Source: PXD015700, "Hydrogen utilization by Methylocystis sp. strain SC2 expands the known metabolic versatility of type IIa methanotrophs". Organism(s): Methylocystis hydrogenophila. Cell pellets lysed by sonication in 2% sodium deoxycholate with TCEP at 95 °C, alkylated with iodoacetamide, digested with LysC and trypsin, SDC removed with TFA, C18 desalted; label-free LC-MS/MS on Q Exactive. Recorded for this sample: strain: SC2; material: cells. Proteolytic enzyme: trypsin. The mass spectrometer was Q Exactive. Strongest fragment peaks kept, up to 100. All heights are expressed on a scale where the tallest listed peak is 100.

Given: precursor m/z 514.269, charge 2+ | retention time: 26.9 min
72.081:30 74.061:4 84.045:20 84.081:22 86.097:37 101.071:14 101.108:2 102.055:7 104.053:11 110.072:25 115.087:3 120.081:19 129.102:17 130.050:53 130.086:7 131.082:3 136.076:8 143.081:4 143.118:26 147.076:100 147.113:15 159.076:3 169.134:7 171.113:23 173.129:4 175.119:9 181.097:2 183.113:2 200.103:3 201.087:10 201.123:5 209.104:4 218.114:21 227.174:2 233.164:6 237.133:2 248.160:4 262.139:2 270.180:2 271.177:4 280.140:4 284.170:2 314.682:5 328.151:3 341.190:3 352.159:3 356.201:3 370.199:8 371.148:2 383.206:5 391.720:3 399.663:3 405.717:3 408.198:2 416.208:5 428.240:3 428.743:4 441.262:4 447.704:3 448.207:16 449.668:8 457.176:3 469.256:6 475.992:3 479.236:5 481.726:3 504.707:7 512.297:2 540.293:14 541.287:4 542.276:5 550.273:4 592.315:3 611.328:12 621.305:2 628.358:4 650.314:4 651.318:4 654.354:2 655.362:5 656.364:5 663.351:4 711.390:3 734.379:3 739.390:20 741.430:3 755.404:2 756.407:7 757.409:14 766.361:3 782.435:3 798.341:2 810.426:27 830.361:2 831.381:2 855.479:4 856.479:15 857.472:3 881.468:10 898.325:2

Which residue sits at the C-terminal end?
Glutamine (Q).

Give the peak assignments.
mz,ion
147.076,y1+ +Q
218.114,y2+ +A
469.256,b4+
540.293,b5+ +A
611.328,b6+ +A
739.390,b7+ +Q
370.199,b7++
810.426,b8+ +A
405.717,b8++
881.468,b9+ +A
130.050,y1-NH3+
200.103,y2-H2O+
201.087,y2-NH3+
233.164,a2+
441.262,a4+
512.297,a5+
711.390,a7+
782.435,a8+
115.087,internal AA-CO
143.081,internal AA
209.104,internal AH
280.140,internal AHA
408.198,internal HAAQ
84.045,imm Q-NH3
86.097,imm L/I
101.071,imm Q
110.072,imm H
120.081,imm F

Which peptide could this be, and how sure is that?
1) FLAHAAQAAQ [0.98]